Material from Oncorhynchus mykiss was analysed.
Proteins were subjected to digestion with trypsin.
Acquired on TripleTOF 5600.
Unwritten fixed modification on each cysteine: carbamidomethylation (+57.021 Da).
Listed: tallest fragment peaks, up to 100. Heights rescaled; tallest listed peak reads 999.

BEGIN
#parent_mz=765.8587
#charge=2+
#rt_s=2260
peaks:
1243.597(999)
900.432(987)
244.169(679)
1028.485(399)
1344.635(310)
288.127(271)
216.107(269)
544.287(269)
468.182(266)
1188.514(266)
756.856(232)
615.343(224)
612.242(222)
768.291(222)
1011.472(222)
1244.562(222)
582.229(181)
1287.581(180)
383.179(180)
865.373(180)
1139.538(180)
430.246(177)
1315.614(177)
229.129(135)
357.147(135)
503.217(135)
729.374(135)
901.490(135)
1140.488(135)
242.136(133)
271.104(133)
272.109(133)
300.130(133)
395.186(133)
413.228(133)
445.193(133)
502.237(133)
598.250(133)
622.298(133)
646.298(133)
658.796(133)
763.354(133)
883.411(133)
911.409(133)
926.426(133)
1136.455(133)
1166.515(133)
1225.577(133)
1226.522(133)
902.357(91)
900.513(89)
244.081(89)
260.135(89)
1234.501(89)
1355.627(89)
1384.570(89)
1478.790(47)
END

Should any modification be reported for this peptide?
No modification to report.

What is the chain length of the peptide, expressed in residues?
It has 13 residues.

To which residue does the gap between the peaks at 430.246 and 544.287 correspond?
The residue matching the gap of 114.041 is asparagine (N), residue mass 114.043.

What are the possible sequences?
WTSQQGNNANWPK
Probability: 0.99
Not ruled out: none close

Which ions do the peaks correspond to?
| m/z | ion |
|---|---|
| 244.169 | y2 |
| 430.246 | y3 |
| 544.287 | y4 |
| 729.374 | y6 |
| 900.432 | y8 |
| 1028.485 | y9 |
| 1243.597 | y11 |
| 622.298 | y11++ |
| 1344.635 | y12 |
| 503.217 | b4 |
| 883.411 | y8-NH3 |
| 1011.472 | y9-NH3 |
| 1139.538 | y10-NH3 |
| 1225.577 | y11-H2O |
| 260.135 | a2 |
| 756.856 | prec-H2O++ |
| 300.130 | int. QGN |

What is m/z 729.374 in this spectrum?
The ion y6 accounts for m/z 729.374: the last 6 residues (NANWPK), charge 1+.

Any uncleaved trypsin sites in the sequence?
None present.

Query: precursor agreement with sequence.
The error is +1.1 ppm, given a calculated m/z of 765.8578.